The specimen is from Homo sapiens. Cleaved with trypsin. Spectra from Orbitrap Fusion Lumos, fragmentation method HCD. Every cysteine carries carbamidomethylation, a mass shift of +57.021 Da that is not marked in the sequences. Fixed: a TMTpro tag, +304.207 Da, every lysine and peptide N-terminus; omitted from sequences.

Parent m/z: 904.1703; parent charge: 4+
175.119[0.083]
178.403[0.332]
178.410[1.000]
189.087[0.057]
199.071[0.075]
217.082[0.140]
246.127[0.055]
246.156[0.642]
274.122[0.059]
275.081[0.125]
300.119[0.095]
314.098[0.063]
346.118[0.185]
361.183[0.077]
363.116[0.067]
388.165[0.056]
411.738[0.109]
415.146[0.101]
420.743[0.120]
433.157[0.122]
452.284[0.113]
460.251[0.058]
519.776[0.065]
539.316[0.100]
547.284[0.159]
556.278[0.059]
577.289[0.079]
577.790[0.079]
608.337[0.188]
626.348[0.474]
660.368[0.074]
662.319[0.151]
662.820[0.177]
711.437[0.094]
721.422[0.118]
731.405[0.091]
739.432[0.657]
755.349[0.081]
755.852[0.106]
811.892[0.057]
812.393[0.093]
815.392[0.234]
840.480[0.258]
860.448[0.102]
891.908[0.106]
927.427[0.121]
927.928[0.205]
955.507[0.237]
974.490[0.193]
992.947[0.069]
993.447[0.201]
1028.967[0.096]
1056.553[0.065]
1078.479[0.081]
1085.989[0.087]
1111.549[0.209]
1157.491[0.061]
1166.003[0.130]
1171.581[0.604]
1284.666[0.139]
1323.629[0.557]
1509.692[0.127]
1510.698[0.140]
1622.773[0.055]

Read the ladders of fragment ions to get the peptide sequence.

The neutral mass of the precursor (m/z 904.1703, 4+) is 3612.652 Da.

The y series goes from the C-terminus, and its starting value is water plus a proton (19.018):
y1 175.119: +156.101 = R
y2 246.156: +71.037 = A
y3 361.183: +115.027 = D
y4 460.251: +99.068 = V
y5 547.284: +87.033 = S
y6 660.368: +113.084 = L/I
y7 731.405: +71.037 = A
y8 860.448: +129.043 = E
y9 974.490: +114.042 = N
y10 1111.549: +137.059 = H
y12 1323.629: +212.080 = tentatively D + P, order unknown
y? 1509.692: +186.063 = tentatively W, or A + D, or E + G, order unknown
y? 1622.773: +113.081 = L/I
Whole peptide (MH+) minus the last y ion: 1990.89 = an unresolved gap

b-ion ladder, read starting at the N-terminus, from a single proton (1.007):
b1 452.284: +451.277 = F with the terminal +304.21
b2 539.316: +87.032 = S
b3 626.348: +87.032 = S
b4 739.432: +113.084 = L/I
b5 840.480: +101.048 = T
b6 955.507: +115.027 = D
b7 1056.553: +101.046 = T
b8 1171.581: +115.028 = D
b9 1284.666: +113.085 = L/I

Across the two ladders, b 1284.666 to the complement of y 1622.773: 707.23 = an unresolved gap

Reading, N- to C-terminus: FSSLTDTDL[gap 707.23]L[gap 186.063][gap 212.080]HNEALSVDAR (unresolved stretches are given as masses). Each L may be isoleucine.

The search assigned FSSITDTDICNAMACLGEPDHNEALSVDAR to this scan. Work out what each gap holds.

707.23 Da is C(cam)NAMAC(cam), whose residues add up to 707.219.
186.063 Da is GE, whose residues add up to 186.064.
212.080 Da is PD, whose residues add up to 212.080.
Whole peptide: calculated 3612.646 Da, measured 3612.652.

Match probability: 99%
Fragment annotation:
- y1, 175.119
- int. TD-28, 189.087
- int. TD-18, 199.071
- int. TD, 217.082
- int. IC-28, 246.127
- y2, 246.156
- int. IC, 274.122
- int. CN, 275.081
- int. CNA, 346.118
- y3, 361.183
- int. MAC, 363.116
- int. ICN, 388.165
- int. TDTD, 433.157
- b1, 452.284
- y4, 460.251
- b2, 539.316
- y5, 547.284
- y10(2+), 556.278
- b3-18, 608.337
- b3, 626.348
- y6, 660.368
- y12(2+), 662.319
- y12(2+)+i, 662.820
- a4, 711.437
- b4-18, 721.422
- y7, 731.405
- b4, 739.432
- y14(2+), 755.349
- y14(2+)+i, 755.852
- y15(2+), 811.892
- y15(2+)+i, 812.393
- b5, 840.480
- y8, 860.448
- y16(2+), 891.908
- y17(2+), 927.427
- y17(2+)+i, 927.928
- b6, 955.507
- y9, 974.490
- y18(2+), 992.947
- b7, 1056.553
- y10, 1111.549
- b8, 1171.581
- b9, 1284.666
- y12, 1323.629
- y14, 1509.692
- y14+i, 1510.698
- y15, 1622.773